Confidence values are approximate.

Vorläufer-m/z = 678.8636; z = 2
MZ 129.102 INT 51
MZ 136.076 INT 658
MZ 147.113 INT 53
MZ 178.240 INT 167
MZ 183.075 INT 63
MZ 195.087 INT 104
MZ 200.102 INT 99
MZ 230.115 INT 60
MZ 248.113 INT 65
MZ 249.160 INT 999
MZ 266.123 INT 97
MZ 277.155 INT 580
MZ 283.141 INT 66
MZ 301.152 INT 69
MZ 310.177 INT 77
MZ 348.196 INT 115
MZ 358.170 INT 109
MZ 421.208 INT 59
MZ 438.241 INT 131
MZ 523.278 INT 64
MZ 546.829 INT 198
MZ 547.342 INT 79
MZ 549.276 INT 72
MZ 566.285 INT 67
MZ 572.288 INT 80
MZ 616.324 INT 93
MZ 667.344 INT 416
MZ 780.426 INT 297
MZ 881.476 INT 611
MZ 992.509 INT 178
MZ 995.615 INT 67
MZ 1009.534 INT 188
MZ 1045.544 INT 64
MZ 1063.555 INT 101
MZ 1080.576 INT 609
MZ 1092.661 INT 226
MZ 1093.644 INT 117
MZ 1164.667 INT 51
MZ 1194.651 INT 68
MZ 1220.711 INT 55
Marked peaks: y1 +K = 147.113; y2 +Y = 310.177; y3 +Q = 438.241; y5 +TQ = 667.344; y6 +I = 780.426; y7 +T = 881.476; y8 +Q = 1009.534; y9 +A = 1080.576; b2 +YL = 277.155; b3 +A = 348.196; y1-18 = 129.102; y3-17 = 421.208; y4-17 = 549.276; y8-17 = 992.509; y9-17 = 1063.555; a2 = 249.160; internal AQ = 200.102; internal QT = 230.115; internal AQT-18 = 283.141; internal AQT = 301.152; Imm-Y = 136.076
Top candidate: YLAQTITQQYK, near certain
Modified residues: none | Calculated mass: 1355.7085 Da | Source protein: Uncharacterized protein (I4F81_003209, A0ACC3BSD0) | Protein positions: 74-84 | Neutral mass: 1355.713 Da | Residues the ladder does not order: Y1-L2, T7-Q8

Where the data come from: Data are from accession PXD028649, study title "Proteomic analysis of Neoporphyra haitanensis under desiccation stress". The material is from Pyropia haitanensis. Recorded for this sample: material: thalli; treatment: hydrated (control). The protease used was trypsin. The spectra come from Orbitrap Fusion Lumos, and fragmentation was by HCD.